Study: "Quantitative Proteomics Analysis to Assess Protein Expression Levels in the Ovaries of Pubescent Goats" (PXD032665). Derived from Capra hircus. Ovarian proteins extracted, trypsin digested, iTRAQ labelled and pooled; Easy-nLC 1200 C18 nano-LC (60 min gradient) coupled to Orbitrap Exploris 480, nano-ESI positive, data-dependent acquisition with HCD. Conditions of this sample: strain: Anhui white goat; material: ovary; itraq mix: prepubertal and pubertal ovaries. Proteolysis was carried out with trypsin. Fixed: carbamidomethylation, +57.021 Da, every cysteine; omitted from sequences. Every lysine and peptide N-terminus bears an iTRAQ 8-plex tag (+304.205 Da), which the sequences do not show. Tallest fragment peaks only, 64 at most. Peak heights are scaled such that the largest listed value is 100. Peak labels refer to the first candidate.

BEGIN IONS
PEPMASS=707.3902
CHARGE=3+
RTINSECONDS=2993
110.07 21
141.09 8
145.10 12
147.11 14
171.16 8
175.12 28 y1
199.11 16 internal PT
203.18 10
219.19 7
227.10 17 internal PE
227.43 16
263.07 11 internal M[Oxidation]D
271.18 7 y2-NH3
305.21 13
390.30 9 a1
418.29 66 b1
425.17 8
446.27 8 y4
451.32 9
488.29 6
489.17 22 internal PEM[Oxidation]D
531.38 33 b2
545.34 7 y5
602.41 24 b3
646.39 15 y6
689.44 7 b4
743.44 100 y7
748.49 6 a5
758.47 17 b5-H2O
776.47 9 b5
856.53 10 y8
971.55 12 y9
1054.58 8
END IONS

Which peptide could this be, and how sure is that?
IIASSPEM[Oxidation]DLPTVSALR
Assignment confidence: very high
Not ruled out: none

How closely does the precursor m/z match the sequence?
Error -0.7 ppm vs. calculated m/z 707.3907.